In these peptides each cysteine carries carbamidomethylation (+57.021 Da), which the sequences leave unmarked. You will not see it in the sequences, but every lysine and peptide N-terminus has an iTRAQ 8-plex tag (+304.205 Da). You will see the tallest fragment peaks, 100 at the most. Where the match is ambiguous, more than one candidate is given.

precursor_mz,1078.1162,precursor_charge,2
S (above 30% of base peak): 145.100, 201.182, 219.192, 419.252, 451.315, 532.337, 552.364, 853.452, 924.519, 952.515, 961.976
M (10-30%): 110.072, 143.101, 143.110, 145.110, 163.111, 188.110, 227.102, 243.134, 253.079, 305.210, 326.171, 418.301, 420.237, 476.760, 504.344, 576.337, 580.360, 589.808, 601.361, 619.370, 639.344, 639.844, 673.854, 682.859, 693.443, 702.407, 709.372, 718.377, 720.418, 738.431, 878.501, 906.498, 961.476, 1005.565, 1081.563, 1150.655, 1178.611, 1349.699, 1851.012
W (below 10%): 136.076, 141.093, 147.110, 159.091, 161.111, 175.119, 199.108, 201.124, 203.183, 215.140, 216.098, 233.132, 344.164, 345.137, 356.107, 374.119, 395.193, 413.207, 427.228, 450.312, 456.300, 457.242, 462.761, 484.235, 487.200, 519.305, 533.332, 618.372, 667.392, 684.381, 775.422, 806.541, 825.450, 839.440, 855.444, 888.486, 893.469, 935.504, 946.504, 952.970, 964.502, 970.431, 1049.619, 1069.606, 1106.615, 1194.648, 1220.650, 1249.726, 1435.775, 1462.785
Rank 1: NLSTWVTNELLEK, probability 99%
Elemental formula: C83[13C]14H159N23[15N]2O29; Error: +1.5 ppm; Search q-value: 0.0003; Protein: Hrp65 protein (C7M84_020310, A0A423SCI3); Measured neutral mass: 2154.218 Da; Order taken from the database: none
Annotation: 159.09 is immonium W; 305.21 is tag ion; 345.14 is internal TNE; 419.25 is b1; 451.32 is y1; 504.34 is a2; 532.34 is b2; 580.36 is y2; 601.36 is b3-H2O; 619.37 is b3; 693.44 is y3; 702.41 is b4-H2O; 720.42 is b4; 878.50 is a5; 888.49 is b5-H2O; 906.50 is b5; 1005.57 is b6; 1049.62 is y6; 1069.61 is precursor-NH3^2; 1106.62 is b7; 1150.66 is y7; 1220.65 is b8; 1249.73 is y8; 1349.70 is b9; 1462.79 is b10
Apparently also in the isolation window: RDNYVPEVSALEEDIIEVDADTK (3+, m/z 1076.89): 552.36 is y2; 576.34 is b2; 667.39 is y3; 738.43 is y4; 853.45 is y5; 952.52 is b5; 1081.56 is y7; 1178.61 is b7; 1194.65 is y8

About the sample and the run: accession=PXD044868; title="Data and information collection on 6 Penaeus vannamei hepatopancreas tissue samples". Organism of origin: Penaeus vannamei. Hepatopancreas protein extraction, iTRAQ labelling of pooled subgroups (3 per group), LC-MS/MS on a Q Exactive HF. The digestion used trypsin. Data acquired on Q Exactive HF.